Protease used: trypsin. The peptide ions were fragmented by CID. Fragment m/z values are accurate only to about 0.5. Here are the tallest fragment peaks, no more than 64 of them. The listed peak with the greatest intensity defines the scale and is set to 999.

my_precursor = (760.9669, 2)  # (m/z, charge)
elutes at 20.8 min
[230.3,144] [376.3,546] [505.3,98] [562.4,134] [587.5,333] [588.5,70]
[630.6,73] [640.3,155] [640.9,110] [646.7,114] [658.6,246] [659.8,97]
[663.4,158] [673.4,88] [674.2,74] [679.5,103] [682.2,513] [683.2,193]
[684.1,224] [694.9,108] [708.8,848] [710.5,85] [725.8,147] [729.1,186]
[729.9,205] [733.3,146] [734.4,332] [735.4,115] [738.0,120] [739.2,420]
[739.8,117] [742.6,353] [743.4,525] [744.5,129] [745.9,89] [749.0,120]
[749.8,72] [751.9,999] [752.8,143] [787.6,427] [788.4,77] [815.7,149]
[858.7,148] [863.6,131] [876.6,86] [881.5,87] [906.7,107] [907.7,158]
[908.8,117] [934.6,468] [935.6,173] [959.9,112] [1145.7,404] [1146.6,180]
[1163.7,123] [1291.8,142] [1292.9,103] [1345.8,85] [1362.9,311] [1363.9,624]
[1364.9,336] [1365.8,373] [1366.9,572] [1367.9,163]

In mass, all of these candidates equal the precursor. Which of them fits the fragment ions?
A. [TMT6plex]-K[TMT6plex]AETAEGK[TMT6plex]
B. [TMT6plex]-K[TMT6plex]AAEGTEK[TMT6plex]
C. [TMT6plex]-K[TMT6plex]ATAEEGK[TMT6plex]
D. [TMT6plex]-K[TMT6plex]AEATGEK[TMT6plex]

The answer is D, [TMT6plex]-K[TMT6plex]AEATGEK[TMT6plex]. Matched b and y ions per candidate: 10 for A, 10 for B, 8 for C and 13 for D.

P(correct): 0.99
Peak assignments: 376.3 (y1); 505.3 (y2); 562.4 (y3); 587.5 (b1); 588.5 (b1 13C); 630.6 (a2); 658.6 (b2); 663.4 (y4); 734.4 (y5); 735.4 (y5 13C); 751.9 (precursor-H2O(2+)); 787.6 (b3); 788.4 (b3 13C); 858.7 (b4); 863.6 (y6); 934.6 (y7); 935.6 (y7 13C); 1145.7 (b7); 1146.6 (b7 13C)